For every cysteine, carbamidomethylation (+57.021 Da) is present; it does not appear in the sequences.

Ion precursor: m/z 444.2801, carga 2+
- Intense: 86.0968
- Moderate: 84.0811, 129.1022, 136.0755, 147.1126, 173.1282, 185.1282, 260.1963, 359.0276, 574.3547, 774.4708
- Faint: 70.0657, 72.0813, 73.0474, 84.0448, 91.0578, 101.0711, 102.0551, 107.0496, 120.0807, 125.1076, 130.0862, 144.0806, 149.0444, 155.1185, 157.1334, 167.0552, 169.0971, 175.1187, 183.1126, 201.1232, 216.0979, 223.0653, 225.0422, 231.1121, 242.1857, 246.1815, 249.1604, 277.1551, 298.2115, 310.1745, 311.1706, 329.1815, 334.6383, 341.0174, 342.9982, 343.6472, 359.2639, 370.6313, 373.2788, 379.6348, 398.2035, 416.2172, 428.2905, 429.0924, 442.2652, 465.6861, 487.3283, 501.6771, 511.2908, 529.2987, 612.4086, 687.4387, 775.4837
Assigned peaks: [(147.1126, "y1 +K"), (246.1815, "y2 +V"), (359.2639, "y3 +I"), (487.3283, "y4 +Q"), (574.3547, "y5 +S"), (687.4387, "y6 +L"), (774.4708, "y7 +S"), (201.1232, "b2 +LS"), (529.2987, "b5 +LSQ"), (129.1022, "y1-H2O"), (130.0862, "y1-NH3"), (183.1126, "b2-H2O"), (511.2908, "b5-H2O"), (173.1282, "a2"), (216.0979, "internal-SQ"), (311.1706, "internal-LSQ-H2O"), (329.1815, "internal-LSQ"), (442.2652, "internal-LSQI"), (72.0813, "imm V"), (84.0448, "imm Q-NH3"), (84.0811, "imm K-NH3"), (86.0968, "imm L/I"), (101.0711, "imm Q")]
Proposed peptides:
  LSLSQIVK, near certain, 99%
Modified residues: none; Calculated mass: 886.5488 Da; Error: -3.5 ppm; Matched intensity: 54%; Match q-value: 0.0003; Taxon: Segatella baroniae; Residues the ladder does not order: none

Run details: Sample species: Segatella baroniae B14. Experimental condition: strain: B14; material: cells; medium: M2-B. Protein digestion was performed with trypsin. Recorded with HCD fragmentation (instrument: Q Exactive HF).